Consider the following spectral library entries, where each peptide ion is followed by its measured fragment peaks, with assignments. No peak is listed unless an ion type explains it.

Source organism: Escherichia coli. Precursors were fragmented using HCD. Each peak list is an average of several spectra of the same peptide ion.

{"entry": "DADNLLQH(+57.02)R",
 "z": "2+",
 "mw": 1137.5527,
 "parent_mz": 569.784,
 "mass": [84.045, 86.097, 87.056, 88.040, 101.072, 110.072, 112.088, 159.077, 175.119, 187.072, 230.078, 302.099, 369.201, 416.141, 419.239, 476.750, 480.233, 497.261, 512.266, 529.226, 560.773, 561.268, 610.344, 723.425, 837.470, 952.495],
 "I": [241, 999, 95, 209, 155, 530, 129, 483, 578, 529, 122, 228, 275, 175, 221, 179, 102, 433, 158, 173, 109, 214, 634, 209, 150, 172],
 "ion": ["Q-NH3 immonium", "L/I immonium", "N immonium", "a1", "Q immonium", "H immonium", "R-NH3 immonium", "a2", "y1", "b2", "internal DN", "b3", "y2", "b4", "y6++", "y7++", "y3-NH3", "y3", "y8++", "b5", "prec-H2O++", "prec-NH3++", "y4", "y5", "y6", "y7"]}
ID confidence: secure, 99%

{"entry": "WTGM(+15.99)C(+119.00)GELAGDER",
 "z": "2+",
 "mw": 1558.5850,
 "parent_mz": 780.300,
 "mass": [159.092, 175.119, 260.140, 270.125, 288.135, 300.155, 304.162, 327.146, 345.156, 476.211, 547.246, 548.259, 660.332, 846.395],
 "I": [812, 571, 182, 48, 171, 63, 999, 162, 57, 297, 294, 64, 323, 406],
 "ion": ["W immonium", "y1", "a2", "b2-H2O", "b2", "internal GEL", "y2", "b3-H2O", "b3", "y4", "y5", "y5 isotope", "y6", "y8"]}
ID confidence: secure, 99%